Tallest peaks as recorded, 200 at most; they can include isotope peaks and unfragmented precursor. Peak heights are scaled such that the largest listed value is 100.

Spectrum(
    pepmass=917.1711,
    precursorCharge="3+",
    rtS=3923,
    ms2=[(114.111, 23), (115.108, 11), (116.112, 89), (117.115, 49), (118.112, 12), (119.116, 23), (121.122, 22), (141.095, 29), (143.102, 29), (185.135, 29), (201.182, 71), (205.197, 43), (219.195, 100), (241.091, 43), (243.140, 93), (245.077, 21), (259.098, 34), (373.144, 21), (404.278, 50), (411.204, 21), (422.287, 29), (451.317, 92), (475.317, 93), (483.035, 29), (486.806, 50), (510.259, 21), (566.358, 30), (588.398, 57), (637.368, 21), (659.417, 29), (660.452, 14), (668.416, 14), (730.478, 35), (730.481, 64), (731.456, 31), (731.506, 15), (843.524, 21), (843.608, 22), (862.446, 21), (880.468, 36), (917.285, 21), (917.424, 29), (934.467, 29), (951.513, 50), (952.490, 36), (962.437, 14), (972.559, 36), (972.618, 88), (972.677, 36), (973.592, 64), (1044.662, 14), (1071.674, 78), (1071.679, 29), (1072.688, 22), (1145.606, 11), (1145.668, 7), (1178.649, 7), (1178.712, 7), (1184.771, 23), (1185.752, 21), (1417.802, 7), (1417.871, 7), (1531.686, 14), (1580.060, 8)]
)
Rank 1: (+304.21)-VAIAALEVLEEENLAENADK(+304.21) (almost certain, 99%)
PTMs: an iTRAQ 8-plex tag on the N-terminus and an iTRAQ 8-plex tag on K20
Chemical formula: C106[13C]14H201N29[15N]2O41
Theoretical neutral mass: 2748.5007 Da
Explained intensity: 40%
Cleavages seen: 11 of 19
Order taken from the database: L6-E7, N13-L14, E16-D19
Ion assignments:
114.111  reporter ion
115.108  reporter ion
116.112  reporter ion
117.115  reporter ion
118.112  reporter ion
119.116  reporter ion
121.122  reporter ion
404.278  b1
451.317  y1
475.317  b2
588.398  b3
730.478  b5
862.446  y5-H2O
880.468  y5
934.467  y6-NH3
951.513  y6
972.618  b7
1071.674  b8
1178.649  y8
1184.771  b9

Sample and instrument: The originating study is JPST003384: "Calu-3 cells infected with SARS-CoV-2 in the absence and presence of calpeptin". Source organism: Homo sapiens. Recorded for this sample: strain: Calu-3; material: cells. Enzyme: trypsin. The data come from TripleTOF 5600.